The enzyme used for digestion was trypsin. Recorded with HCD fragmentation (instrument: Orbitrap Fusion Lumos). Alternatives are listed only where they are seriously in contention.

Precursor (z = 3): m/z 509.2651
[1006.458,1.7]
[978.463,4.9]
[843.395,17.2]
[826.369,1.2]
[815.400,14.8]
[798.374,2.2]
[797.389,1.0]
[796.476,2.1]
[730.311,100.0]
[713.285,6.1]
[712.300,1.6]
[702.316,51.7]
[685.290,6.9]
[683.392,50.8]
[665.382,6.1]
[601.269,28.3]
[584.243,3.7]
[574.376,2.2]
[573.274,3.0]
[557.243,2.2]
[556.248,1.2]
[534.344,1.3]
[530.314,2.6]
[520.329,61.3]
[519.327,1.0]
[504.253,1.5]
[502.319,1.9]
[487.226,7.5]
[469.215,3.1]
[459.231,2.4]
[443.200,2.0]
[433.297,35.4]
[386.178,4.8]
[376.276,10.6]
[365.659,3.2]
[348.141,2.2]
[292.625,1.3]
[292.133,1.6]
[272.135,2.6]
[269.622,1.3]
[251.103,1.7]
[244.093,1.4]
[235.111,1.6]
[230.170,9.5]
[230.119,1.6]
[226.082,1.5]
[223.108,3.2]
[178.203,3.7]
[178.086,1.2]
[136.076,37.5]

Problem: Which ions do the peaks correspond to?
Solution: 376.276 [y1] | 433.297 [y2] | 520.329 [y3] | 683.392 [y4] | 796.476 [y5] | 272.135 [b2] | 386.178 [b3] | 487.226 [b4] | 601.269 [b5] | 730.311 [b6] | 365.659 [b6 2+] | 843.395 [b7] | 1006.458 [b8] | 502.319 [y3-H2O] | 665.382 [y4-H2O] | 469.215 [b4-H2O] | 235.111 [b4-H2O 2+] | 584.243 [b5-NH3] | 292.133 [b5-H2O 2+] | 292.625 [b5-NH3 2+] | 712.300 [b6-H2O] | 713.285 [b6-NH3] | 826.369 [b7-NH3] | 459.231 [a4] | 573.274 [a5] | 702.316 [a6] | 815.400 [a7] | 978.463 [a8] | 223.108 [int. YS-CO] | 226.082 [int. NE-H2O] | 244.093 [int. NE] | 251.103 [int. YS] | 136.076 [imm Y] | 230.170 [tag ion]

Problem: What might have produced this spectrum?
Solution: RDNTNEIYSGK(tmt) (high)

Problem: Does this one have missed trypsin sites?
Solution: 1 missed: after R1.

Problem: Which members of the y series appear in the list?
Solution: y1, y2, y3, y4 and y5.